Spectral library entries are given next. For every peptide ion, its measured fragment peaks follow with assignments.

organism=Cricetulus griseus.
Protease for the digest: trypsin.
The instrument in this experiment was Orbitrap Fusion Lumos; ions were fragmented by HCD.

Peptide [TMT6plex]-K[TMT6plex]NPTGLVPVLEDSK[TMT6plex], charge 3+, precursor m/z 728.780
productMz:169.13 relInt:22 ion:VP-CO internal
productMz:173.15 relInt:3
productMz:178.26 relInt:7
productMz:197.13 relInt:19 ion:VP internal
productMz:230.17 relInt:55 ion:tag ion
productMz:248.18 relInt:17
productMz:280.22 relInt:3
productMz:310.21 relInt:4 ion:LVP internal
productMz:315.26 relInt:6
productMz:337.24 relInt:4
productMz:343.26 relInt:10
productMz:351.24 relInt:12 ion:b2++
productMz:376.28 relInt:21 ion:y1
productMz:428.28 relInt:4
productMz:436.29 relInt:11
productMz:450.29 relInt:18 ion:b4++
productMz:456.34 relInt:5
productMz:456.79 relInt:6
productMz:463.31 relInt:53 ion:y2
productMz:464.80 relInt:8
productMz:469.80 relInt:5 ion:b5-H2O++
productMz:478.30 relInt:3
productMz:478.80 relInt:100 ion:b5++
productMz:490.32 relInt:4
productMz:521.35 relInt:78
productMz:534.85 relInt:4
productMz:535.34 relInt:85 ion:b6++
productMz:537.32 relInt:3
productMz:545.31 relInt:5
productMz:570.38 relInt:4
productMz:570.88 relInt:17
productMz:578.34 relInt:26 ion:y3
productMz:584.88 relInt:36 ion:b7++
productMz:587.37 relInt:3
productMz:587.43 relInt:11 ion:b1
productMz:594.35 relInt:3
productMz:633.40 relInt:3 ion:b8++
productMz:644.39 relInt:6
productMz:682.94 relInt:3 ion:b9++
productMz:689.37 relInt:4 ion:y4-H2O
productMz:701.47 relInt:17 ion:b2
productMz:707.38 relInt:29 ion:y4
productMz:799.48 relInt:3
productMz:820.46 relInt:40 ion:y5
productMz:863.49 relInt:3
productMz:887.46 relInt:3
productMz:899.57 relInt:3 ion:b4
productMz:915.56 relInt:3
productMz:919.53 relInt:12 ion:y6
productMz:956.59 relInt:19 ion:b5
productMz:998.57 relInt:4 ion:y7-H2O
productMz:1001.50 relInt:3
productMz:1001.57 relInt:3
productMz:1016.58 relInt:60 ion:y7
productMz:1041.68 relInt:20 ion:a6
productMz:1069.68 relInt:25 ion:b6
productMz:1114.58 relInt:4
productMz:1115.65 relInt:3 ion:y8
productMz:1140.75 relInt:6 ion:a7
productMz:1168.75 relInt:14 ion:b7
productMz:1298.70 relInt:4
productMz:1299.70 relInt:6
productMz:1301.71 relInt:4
productMz:1302.71 relInt:6
Chance of being right: 99%

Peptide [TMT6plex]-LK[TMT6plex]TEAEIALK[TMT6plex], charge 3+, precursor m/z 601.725
productMz:173.15 relInt:6
productMz:178.26 relInt:12
productMz:186.15 relInt:3
productMz:188.16 relInt:4
productMz:218.15 relInt:3
productMz:222.16 relInt:7
productMz:230.17 relInt:78 ion:tag ion
productMz:248.18 relInt:17
productMz:315.26 relInt:10 ion:a1
productMz:335.24 relInt:3
productMz:336.76 relInt:5
productMz:343.26 relInt:11 ion:b1
productMz:350.76 relInt:7 ion:b2++
productMz:376.28 relInt:51 ion:y1
productMz:387.29 relInt:6
productMz:401.28 relInt:6 ion:b3++
productMz:451.81 relInt:18
productMz:465.81 relInt:37 ion:b4++
productMz:487.33 relInt:8
productMz:489.36 relInt:32 ion:y2
productMz:501.32 relInt:20 ion:b5++
productMz:546.40 relInt:4
productMz:551.85 relInt:32
productMz:560.40 relInt:47 ion:y3
productMz:565.85 relInt:100 ion:b6++
productMz:580.71 relInt:9
productMz:595.72 relInt:4 ion:precursor-H2O+++
productMz:596.06 relInt:9 ion:precursor-NH3+++
productMz:608.39 relInt:11
productMz:622.39 relInt:31 ion:b7++
productMz:657.91 relInt:34 ion:b8++
productMz:673.48 relInt:22 ion:y4
productMz:700.51 relInt:4 ion:b2
productMz:714.45 relInt:4 ion:b9++
productMz:714.95 relInt:5 ion:b9++ 13C
productMz:730.96 relInt:9 ion:y9++
productMz:776.49 relInt:4
productMz:787.50 relInt:9
productMz:802.52 relInt:11 ion:y5
productMz:815.01 relInt:4
productMz:816.02 relInt:6
productMz:823.02 relInt:17
productMz:823.52 relInt:41
productMz:825.02 relInt:54
productMz:873.56 relInt:16 ion:y6
productMz:930.60 relInt:7 ion:b4
productMz:972.56 relInt:5
productMz:973.56 relInt:6
productMz:976.57 relInt:7
productMz:1001.64 relInt:6 ion:b5
productMz:1002.61 relInt:5 ion:y7
productMz:1085.64 relInt:5 ion:y8-H2O
productMz:1086.64 relInt:5 ion:y8-H2O 13C
productMz:1089.65 relInt:4
productMz:1102.69 relInt:7 ion:a6
productMz:1103.66 relInt:8 ion:y8
productMz:1130.68 relInt:24 ion:b6
productMz:1160.69 relInt:4
productMz:1243.77 relInt:9 ion:b7
productMz:1314.80 relInt:11 ion:b8
productMz:1486.91 relInt:5
productMz:1488.91 relInt:8
productMz:1492.92 relInt:7
productMz:1494.92 relInt:14
Chance of being right: 99%

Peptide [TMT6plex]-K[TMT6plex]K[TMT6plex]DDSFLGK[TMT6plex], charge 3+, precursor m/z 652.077
productMz:155.13 relInt:6
productMz:156.12 relInt:11
productMz:158.14 relInt:13
productMz:173.15 relInt:10
productMz:176.16 relInt:8
productMz:178.26 relInt:11
productMz:186.15 relInt:6
productMz:188.16 relInt:8
productMz:230.17 relInt:95 ion:tag ion
productMz:248.18 relInt:12
productMz:376.28 relInt:39 ion:y1
productMz:433.30 relInt:30 ion:y2
productMz:464.82 relInt:7
productMz:472.85 relInt:4 ion:b2++
productMz:530.36 relInt:34 ion:b3++
productMz:546.38 relInt:16 ion:y3
productMz:551.88 relInt:6
productMz:587.43 relInt:8 ion:b1
productMz:587.87 relInt:68 ion:b4++
productMz:604.39 relInt:5
productMz:631.39 relInt:6 ion:b5++
productMz:646.07 relInt:4 ion:precursor-H2O+++
productMz:646.41 relInt:7 ion:precursor-NH3+++
productMz:690.93 relInt:16
productMz:693.45 relInt:7 ion:y4
productMz:700.51 relInt:7
productMz:704.93 relInt:10 ion:b6++
productMz:747.47 relInt:7
productMz:761.47 relInt:7 ion:b7++
productMz:780.48 relInt:45 ion:y5
productMz:789.98 relInt:4 ion:b8++
productMz:798.98 relInt:7
productMz:820.48 relInt:8
productMz:822.50 relInt:4
productMz:823.00 relInt:5
productMz:863.03 relInt:13
productMz:890.04 relInt:10
productMz:890.54 relInt:18
productMz:895.51 relInt:21 ion:y6
productMz:898.55 relInt:9
productMz:899.05 relInt:100
productMz:902.59 relInt:13
productMz:904.60 relInt:8
productMz:928.62 relInt:26
productMz:946.63 relInt:7
productMz:961.65 relInt:7
productMz:987.63 relInt:5
productMz:1010.54 relInt:6 ion:y7
productMz:1017.61 relInt:18
productMz:1019.63 relInt:15
productMz:1074.73 relInt:9
productMz:1131.75 relInt:4
productMz:1145.77 relInt:29
productMz:1147.77 relInt:27
productMz:1149.77 relInt:50
productMz:1174.74 relInt:5 ion:b4
productMz:1367.80 relInt:5 ion:y8
productMz:1567.93 relInt:6
productMz:1570.94 relInt:5
productMz:1621.94 relInt:9
productMz:1626.97 relInt:6
productMz:1637.97 relInt:5
productMz:1639.96 relInt:36
productMz:1643.98 relInt:29
Chance of being right: 99%

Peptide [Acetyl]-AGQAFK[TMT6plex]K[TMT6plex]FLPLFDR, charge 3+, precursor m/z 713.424
productMz:120.08 relInt:57 ion:immonium F
productMz:136.08 relInt:9
productMz:158.09 relInt:12 ion:y1-NH3
productMz:175.12 relInt:85 ion:y1
productMz:178.26 relInt:58
productMz:183.15 relInt:10
productMz:186.09 relInt:20
productMz:188.10 relInt:9
productMz:211.14 relInt:10
productMz:212.10 relInt:10
productMz:226.12 relInt:10
productMz:229.17 relInt:11
productMz:230.17 relInt:100 ion:tag ion
productMz:232.14 relInt:9
productMz:243.13 relInt:8
productMz:248.18 relInt:32
productMz:290.15 relInt:8 ion:y2
productMz:299.14 relInt:15 ion:b3
productMz:329.24 relInt:10
productMz:343.25 relInt:9
productMz:358.23 relInt:9
productMz:370.17 relInt:18 ion:b4
productMz:375.27 relInt:16
productMz:376.28 relInt:33
productMz:442.32 relInt:12
productMz:487.30 relInt:8
productMz:488.36 relInt:20
productMz:515.30 relInt:10
productMz:523.35 relInt:11
productMz:555.41 relInt:8
productMz:558.34 relInt:16
productMz:616.38 relInt:20 ion:b7++
productMz:630.32 relInt:8 ion:y5-NH3
productMz:642.44 relInt:12
productMz:647.35 relInt:36 ion:y5
productMz:671.39 relInt:15
productMz:671.43 relInt:14
productMz:675.92 relInt:21
productMz:689.40 relInt:31
productMz:689.92 relInt:32 ion:b8++
productMz:709.41 relInt:16
productMz:732.46 relInt:13
productMz:741.42 relInt:11
productMz:742.51 relInt:8
productMz:746.46 relInt:21 ion:b9++
productMz:753.95 relInt:8
productMz:754.45 relInt:8
productMz:760.43 relInt:8 ion:y6
productMz:784.47 relInt:11
productMz:800.47 relInt:40
productMz:802.49 relInt:19
productMz:874.50 relInt:9 ion:b6
productMz:907.50 relInt:16 ion:y7
productMz:913.55 relInt:15
productMz:949.55 relInt:8
productMz:955.55 relInt:9
productMz:982.56 relInt:10
productMz:984.59 relInt:10 ion:y12++
productMz:990.56 relInt:17
productMz:991.57 relInt:32
productMz:1337.79 relInt:7
productMz:1822.00 relInt:8
productMz:1825.99 relInt:11
productMz:1830.01 relInt:15
Chance of being right: 99%